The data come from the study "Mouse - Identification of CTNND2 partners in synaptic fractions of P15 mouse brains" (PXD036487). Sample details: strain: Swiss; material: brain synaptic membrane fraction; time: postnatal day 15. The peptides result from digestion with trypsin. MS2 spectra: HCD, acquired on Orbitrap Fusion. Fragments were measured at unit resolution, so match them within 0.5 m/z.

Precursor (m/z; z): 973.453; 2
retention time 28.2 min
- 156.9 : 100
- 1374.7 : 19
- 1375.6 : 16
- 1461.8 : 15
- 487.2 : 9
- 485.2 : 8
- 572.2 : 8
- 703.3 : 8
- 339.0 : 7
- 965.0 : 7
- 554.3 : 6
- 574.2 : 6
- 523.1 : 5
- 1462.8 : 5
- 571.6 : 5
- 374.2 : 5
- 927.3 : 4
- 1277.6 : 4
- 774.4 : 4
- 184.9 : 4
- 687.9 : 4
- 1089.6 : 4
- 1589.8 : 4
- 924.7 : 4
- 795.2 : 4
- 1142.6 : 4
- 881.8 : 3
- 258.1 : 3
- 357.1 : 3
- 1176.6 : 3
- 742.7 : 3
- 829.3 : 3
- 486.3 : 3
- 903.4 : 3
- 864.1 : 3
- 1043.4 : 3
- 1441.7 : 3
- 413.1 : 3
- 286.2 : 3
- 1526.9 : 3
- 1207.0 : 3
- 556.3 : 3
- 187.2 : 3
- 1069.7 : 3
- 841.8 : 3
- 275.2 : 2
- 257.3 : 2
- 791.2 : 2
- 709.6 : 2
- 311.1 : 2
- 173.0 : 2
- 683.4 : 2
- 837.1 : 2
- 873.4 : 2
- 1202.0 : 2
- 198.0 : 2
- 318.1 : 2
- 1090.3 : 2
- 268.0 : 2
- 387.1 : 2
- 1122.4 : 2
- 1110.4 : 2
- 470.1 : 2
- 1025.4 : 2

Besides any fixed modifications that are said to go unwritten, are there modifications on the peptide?
No.

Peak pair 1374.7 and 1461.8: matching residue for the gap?
Gap: 87.1 | Match: serine (S) | Residue mass: 87.0

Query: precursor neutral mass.
Taking the proton mass 1.00728 off the m/z and then multiplying by 2 gives 1944.891 Da.

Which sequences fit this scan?
SPTAQSPTSSVEAESPDQK
Reliability: almost certain

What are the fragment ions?
y2 = 275.2, y4 = 487.2, y5 = 574.2, y6 = 703.3, y7 = 774.4, y8 = 903.4, y10 = 1089.6, y11 = 1176.6, y12 = 1277.6, y13 = 1374.7, y13²⁺ = 687.9, y14 = 1461.8, y15 = 1589.8, b2 = 184.9, b3 = 286.2, b4 = 357.1, b5 = 485.2, b6 = 572.2, b11 = 1043.4, y4-NH3 = 470.1, y5-H2O = 556.3, b6-H2O = 554.3, b10-NH3 = 927.3, b11-H2O = 1025.4, b15-H2O = 1441.7, a2 = 156.9, b5 iso1 = 486.3, y13 iso1 = 1375.6, y14 iso1 = 1462.8

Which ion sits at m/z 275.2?
m/z 275.2: y2, the last 2 residues (QK), charge 1+.

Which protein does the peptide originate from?
GRAM domain-containing protein 2B (Gramd2b, Q6PEM6), residues 57 to 75.